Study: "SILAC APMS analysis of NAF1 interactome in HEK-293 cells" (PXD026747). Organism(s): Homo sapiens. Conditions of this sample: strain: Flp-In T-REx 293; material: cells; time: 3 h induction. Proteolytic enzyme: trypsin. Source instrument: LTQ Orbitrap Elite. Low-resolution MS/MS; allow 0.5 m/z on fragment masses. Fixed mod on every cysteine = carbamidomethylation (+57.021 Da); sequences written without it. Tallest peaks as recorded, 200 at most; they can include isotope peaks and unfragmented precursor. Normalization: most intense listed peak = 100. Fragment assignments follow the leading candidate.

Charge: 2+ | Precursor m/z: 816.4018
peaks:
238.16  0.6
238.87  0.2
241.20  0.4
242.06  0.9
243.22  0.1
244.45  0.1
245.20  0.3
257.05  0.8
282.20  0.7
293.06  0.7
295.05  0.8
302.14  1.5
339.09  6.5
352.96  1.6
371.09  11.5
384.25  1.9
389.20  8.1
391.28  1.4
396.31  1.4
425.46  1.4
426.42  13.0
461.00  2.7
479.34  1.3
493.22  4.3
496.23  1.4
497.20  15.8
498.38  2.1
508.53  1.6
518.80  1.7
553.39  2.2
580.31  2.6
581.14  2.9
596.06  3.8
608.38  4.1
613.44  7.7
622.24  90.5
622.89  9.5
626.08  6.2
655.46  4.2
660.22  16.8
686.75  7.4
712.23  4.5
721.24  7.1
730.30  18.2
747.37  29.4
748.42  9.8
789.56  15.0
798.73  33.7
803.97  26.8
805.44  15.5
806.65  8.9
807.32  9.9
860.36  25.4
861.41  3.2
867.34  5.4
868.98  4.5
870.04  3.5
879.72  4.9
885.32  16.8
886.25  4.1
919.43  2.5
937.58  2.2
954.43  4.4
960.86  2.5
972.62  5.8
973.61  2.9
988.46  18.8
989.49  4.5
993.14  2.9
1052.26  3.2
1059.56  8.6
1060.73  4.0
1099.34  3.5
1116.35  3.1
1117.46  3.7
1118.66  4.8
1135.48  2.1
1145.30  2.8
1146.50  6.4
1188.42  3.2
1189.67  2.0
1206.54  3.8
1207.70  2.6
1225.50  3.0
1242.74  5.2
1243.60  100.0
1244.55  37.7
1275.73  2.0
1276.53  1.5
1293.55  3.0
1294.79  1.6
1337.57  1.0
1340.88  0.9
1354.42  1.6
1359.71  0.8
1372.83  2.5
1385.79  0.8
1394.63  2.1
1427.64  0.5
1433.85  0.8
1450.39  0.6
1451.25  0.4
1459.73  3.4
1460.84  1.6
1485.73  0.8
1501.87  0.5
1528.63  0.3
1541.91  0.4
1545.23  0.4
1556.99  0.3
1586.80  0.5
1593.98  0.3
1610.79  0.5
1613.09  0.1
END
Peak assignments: 238.16 [y2] | 339.09 [y3] | 497.20 [y5] | 660.22 [y6] | 747.37 [y7] | 860.36 [y8] | 988.46 [y9] | 1059.56 [y10] | 1146.50 [y11] | 1243.60 [y12] | 622.24 [y12++] | 686.75 [y13++] | 1459.73 [y14] | 389.20 [b4] | 885.32 [b9] | 1135.48 [b11] | 1206.54 [b12] | 1293.55 [b13] | 1394.63 [b14] | 1225.50 [y12-H2O] | 371.09 [b4-H2O] | 867.34 [b9-H2O] | 954.43 [b10-H2O] | 1117.46 [b11-H2O] | 1188.42 [b12-H2O] | 730.30 [y7-NH3 or y14++] | 807.32 [precursor-H2O++] | 498.38 [y5 iso1] | 748.42 [y7 iso1] | 861.41 [y8 iso1] | 886.25 [b9 iso1] | 989.49 [y9 iso1] | 1060.73 [y10 iso1] | 1207.70 [b12 iso1] | 1244.55 [y12 iso1] | 1460.84 [y14 iso1]
Best match: TASEPSAQLSYASTGR(+6.02) - very strong, 99%
Calculated mass: 1630.7894 Da
Precursor mass error: -0.2 ppm
Explained intensity: 65%
Backbone bonds with an ion: 13 of 15
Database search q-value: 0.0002
Organism: Homo sapiens
Observed mass: 1630.789 Da